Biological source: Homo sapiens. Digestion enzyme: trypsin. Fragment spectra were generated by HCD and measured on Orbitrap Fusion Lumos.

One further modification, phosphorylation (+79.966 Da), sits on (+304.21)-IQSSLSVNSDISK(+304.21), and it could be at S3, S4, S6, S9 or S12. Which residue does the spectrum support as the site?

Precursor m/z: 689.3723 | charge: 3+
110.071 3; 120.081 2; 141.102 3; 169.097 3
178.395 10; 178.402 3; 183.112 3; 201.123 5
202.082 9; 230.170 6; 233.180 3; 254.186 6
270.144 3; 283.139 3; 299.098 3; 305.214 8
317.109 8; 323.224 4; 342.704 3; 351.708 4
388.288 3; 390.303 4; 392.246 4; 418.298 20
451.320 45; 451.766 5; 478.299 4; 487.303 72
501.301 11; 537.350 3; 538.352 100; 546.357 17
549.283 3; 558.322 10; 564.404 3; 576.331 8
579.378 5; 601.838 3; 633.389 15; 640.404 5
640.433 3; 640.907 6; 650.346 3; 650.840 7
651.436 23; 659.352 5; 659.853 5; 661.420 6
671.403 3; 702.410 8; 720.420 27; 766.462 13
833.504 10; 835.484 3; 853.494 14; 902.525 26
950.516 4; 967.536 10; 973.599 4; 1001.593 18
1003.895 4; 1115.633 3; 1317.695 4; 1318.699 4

Result: site S6, (+304.21)-IQSSLS(+79.97)VNSDISK(+304.21). For b4 at 720.420 and b5 at 833.504, S6 gives a match and placement on S4 gives none. Compatible with b3 at 633.389, b4 at 720.420 and b5 at 833.504: S6. Not compatible: S3. Compatible with y5 at 853.494 and y6 at 967.536: S6. Not compatible: S9.

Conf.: confident, 99%
Identified fragments: 183.112 = internal SL-H2O | 201.123 = internal SL | 202.082 = internal NS | 299.098 = internal NSD-H2O | 305.214 = whole tag | 317.109 = internal NSD | 390.303 = a1 | 418.298 = b1 | 451.320 = y1 | 538.352 = y2 | 546.357 = b2 | 633.389 = b3 | 651.436 = y3 | 702.410 = b4-H2O | 720.420 = b4 | 766.462 = y4 | 833.504 = b5 | 835.484 = y5-H2O | 853.494 = y5 | 902.525 = b6-H3PO4 | 950.516 = y6-NH3 | 967.536 = y6 | 1001.593 = b7-H3PO4 | 1115.633 = b8-H3PO4 | 1317.695 = b10-H3PO4 | 1318.699 = b10-H3PO4 iso1